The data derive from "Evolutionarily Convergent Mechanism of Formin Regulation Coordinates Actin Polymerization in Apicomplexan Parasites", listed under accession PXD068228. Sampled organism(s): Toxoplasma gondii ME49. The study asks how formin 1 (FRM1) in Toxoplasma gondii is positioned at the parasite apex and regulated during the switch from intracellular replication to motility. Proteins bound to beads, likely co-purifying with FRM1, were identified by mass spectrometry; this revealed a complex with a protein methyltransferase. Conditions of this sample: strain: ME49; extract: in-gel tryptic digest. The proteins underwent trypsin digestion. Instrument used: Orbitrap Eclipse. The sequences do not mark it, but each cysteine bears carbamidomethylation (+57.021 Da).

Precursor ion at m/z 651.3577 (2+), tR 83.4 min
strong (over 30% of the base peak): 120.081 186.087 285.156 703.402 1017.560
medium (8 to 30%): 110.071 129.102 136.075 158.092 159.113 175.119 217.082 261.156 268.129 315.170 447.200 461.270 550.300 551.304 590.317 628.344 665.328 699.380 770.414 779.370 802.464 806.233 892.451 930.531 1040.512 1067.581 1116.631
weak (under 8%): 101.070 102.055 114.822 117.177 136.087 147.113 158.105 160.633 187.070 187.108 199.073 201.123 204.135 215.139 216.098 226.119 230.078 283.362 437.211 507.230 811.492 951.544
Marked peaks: 147.113: y1 +K; 204.135: y2 +G; 261.156: y3 +G; 461.270: y5 +SL; 590.317: y6 +E; 703.402: y7 +L; 802.464: y8 +V; 930.531: y9 +Q; 1017.560: y10 +S; 1116.631: y11 +V; 186.087: b2 +NA; 285.156: b3 +V; 129.102: y1-H2O; 187.108: y2-NH3; 550.300: y11-NH3++; 268.129: b3-NH3; 158.092: a2; 199.073: ES-H2O internal; 201.123: SL internal; 216.098: SQ internal; 217.082: ES internal; 101.070: immonium Q; 102.055: immonium E
Best candidate: NAVSQVLESLGGK (99%)
Mods: none
Molecular formula: C55H96N16O20
Precursor error: +1.7 ppm
Share of listed intensity explained: 56%
Bonds covered: 10 of 12
Source protein: Transmembrane protein (TGME49_311210, S8EUS1)
Organism: Toxoplasma gondii
Precursor neutral mass: 1300.701 Da
Order not fixed by the main ion series: N1-A2, S9-L10